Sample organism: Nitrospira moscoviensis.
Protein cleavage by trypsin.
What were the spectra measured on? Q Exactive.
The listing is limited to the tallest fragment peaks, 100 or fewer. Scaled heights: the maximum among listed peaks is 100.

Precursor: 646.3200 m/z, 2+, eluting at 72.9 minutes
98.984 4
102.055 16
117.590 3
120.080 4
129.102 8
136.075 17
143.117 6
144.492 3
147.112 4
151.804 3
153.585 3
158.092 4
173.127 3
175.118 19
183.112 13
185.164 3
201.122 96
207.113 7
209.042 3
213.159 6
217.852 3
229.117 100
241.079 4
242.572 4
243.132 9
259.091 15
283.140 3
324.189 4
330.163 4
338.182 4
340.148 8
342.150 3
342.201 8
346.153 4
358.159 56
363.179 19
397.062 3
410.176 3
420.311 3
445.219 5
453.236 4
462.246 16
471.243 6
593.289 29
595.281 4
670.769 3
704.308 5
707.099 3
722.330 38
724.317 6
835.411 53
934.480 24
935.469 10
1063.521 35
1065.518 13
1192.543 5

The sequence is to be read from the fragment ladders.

The precursor ion at m/z 646.3200 carries charge 2+, so its neutral mass is 1290.625 Da.

y ladder as read from the C-terminus, with water plus a proton (19.018) as the base:
y1 175.118: +156.100 = R
y3 363.179: +188.061 = perhaps G + M, or S + T (order unknown)
y4 462.246: +99.067 = V
y5 593.289: +131.043 = M
y6 722.330: +129.041 = E
y7 835.411: +113.081 = L/I
y8 934.480: +99.069 = V
y9 1063.521: +129.041 = E
From the final y ion to the whole peptide (MH+): 228.11 = perhaps D + L/I, or E + V, or M + P (order unknown)

Starting from a proton (1.007), the b series reads from the N-terminus:
b2 229.117: +228.110 = perhaps D + L/I, or E + V, or M + P (order unknown)
b3 358.159: +129.042 = E

Result: [228.110]EVLEMV[188.061]R, incomplete where a mass is shown. Mass does not tell L from I, so L stands for either.

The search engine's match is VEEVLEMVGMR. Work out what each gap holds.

- VE: calculated 228.111, observed 228.110
- GM: calculated 188.062, observed 188.061
Calculated mass 1290.631 Da; observed 1290.625 Da.

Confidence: 99%
Peak labels: 175.12 y1 +R, 363.18 y3 +GM, 462.25 y4 +V, 593.29 y5 +M, 722.33 y6 +E, 835.41 y7 +L, 934.48 y8 +V, 1063.52 y9 +E, 229.12 b2 +VE, 358.16 b3 +E, 158.09 y1-17, 346.15 y3-17, 445.22 y4-17, 340.15 b3-18, 201.12 a2, 330.16 a3, 185.16 VL-28 internal, 213.16 VL internal, 241.08 EE-18 internal, 243.13 LE internal, 259.09 EE internal, 324.19 EVL-18 internal, 342.20 EVL internal, 471.24 EEVL internal, 102.06 immonium E